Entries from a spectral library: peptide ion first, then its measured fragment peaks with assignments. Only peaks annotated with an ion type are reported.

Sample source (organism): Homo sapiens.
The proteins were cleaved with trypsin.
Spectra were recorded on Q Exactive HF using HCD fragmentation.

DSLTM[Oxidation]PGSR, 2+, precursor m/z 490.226
[70.066]=0.245 = Imm-P
[74.061]=0.072 = Imm-T
[86.097]=1.000 = Imm-L/I
[112.087]=0.123 = Imm-R-NH3
[158.092]=0.195 = y_1-NH3
[175.072]=0.127 = a_2
[175.119]=0.644 = y_1
[185.056]=0.613 = b_2-H2O
[203.066]=0.094 = b_2
[399.193]=0.116 = b_4-H2O
[416.225]=0.574 = y_4
[499.261]=0.157 = y_5-CH4SO
[563.260]=0.115 = y_5
[600.310]=0.271 = y_6-CH4SO
[664.310]=0.169 = y_6
Chance of being right: 0.90

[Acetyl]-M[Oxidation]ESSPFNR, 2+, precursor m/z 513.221
[84.045]=0.058 = Imm-E-H2O
[87.056]=0.020 = Imm-N
[102.055]=0.081 = Imm-E
[112.087]=0.106 = Imm-R-NH3
[120.081]=0.125 = Imm-F
[158.092]=0.020 = y_1-NH3
[162.058]=0.153 = a_1
[175.118]=0.262 = y_1
[190.053]=1.000 = b_1
[255.098]=0.084 = b_2-CH4SO
[267.144]=0.031 = y_4²⁺
[272.137]=0.101 = y_2-NH3
[289.161]=0.055 = y_2
[319.096]=0.064 = b_2
[359.168]=0.028 = internal PFN
[436.230]=0.062 = y_3
[516.256]=0.085 = y_4-NH3
[533.283]=0.323 = y_4
[620.313]=0.139 = y_5
[707.343]=0.208 = y_6
[818.373]=0.063 = y_7-H2O
[836.389]=0.321 = y_7
Chance of being right: 0.99